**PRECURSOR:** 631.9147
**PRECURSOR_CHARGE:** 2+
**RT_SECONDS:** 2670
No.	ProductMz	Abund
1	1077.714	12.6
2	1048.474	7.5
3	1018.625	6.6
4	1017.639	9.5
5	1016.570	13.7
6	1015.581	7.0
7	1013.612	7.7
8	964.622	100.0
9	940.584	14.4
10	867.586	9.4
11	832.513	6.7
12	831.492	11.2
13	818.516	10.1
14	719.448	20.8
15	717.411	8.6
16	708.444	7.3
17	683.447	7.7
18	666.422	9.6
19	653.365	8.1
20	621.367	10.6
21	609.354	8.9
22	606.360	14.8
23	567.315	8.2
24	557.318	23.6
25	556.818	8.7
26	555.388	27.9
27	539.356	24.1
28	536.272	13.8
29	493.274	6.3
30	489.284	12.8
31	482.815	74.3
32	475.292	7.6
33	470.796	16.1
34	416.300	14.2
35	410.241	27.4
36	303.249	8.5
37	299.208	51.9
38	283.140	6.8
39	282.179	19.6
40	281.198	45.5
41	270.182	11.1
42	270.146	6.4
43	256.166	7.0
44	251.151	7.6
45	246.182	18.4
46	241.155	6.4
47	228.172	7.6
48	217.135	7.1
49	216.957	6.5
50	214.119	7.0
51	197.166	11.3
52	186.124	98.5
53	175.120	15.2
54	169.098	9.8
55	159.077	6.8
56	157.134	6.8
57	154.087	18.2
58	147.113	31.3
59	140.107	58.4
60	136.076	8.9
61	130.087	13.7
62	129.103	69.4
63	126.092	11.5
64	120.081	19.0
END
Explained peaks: 147.113 = y1 +K; 246.182 = y2 +V; 555.388 = y5 +PVI; 683.447 = y6 +Q; 964.622 = y8 +PK[Propionyl]; 482.815 = y8(2+); 1077.714 = y9 +L; 539.356 = y9(2+); 186.124 = b2 +GK; 299.208 = b3 +L; 708.444 = b6 +PK[Propionyl]Q; 1017.639 = b9 +PVI; 129.103 = y1-H2O; 130.087 = y1-NH3; 228.172 = y2-H2O; 666.422 = y6-NH3; 169.098 = b2-NH3; 281.198 = b3-H2O; 282.179 = b3-NH3; 410.241 = int(PK[Propionyl]Q); 606.360 = int(PK[Propionyl]QPV); 719.448 = int(PK[Propionyl]QPVI)
Peptide call: GKLPK[Propionyl]QPVIVK
Match confidence: 0.90
Formula: C60H107N15O14; Calculated mass: 1261.8122 Da; Mass error: +2.1 ppm; Bonds covered: 6 of 10; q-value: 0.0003; Organism: Homo sapiens; Residues the ladder does not order: G1-K2, P4-K5, P7-I9

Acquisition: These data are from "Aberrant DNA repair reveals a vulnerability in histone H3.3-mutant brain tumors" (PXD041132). Material from Homo sapiens was analysed. Conditions of this sample: strain: U2OS; material: cells (histone gel bands from total extract). Protease for the digest: trypsin. The spectra come from Q Exactive HF, and fragmentation was by HCD.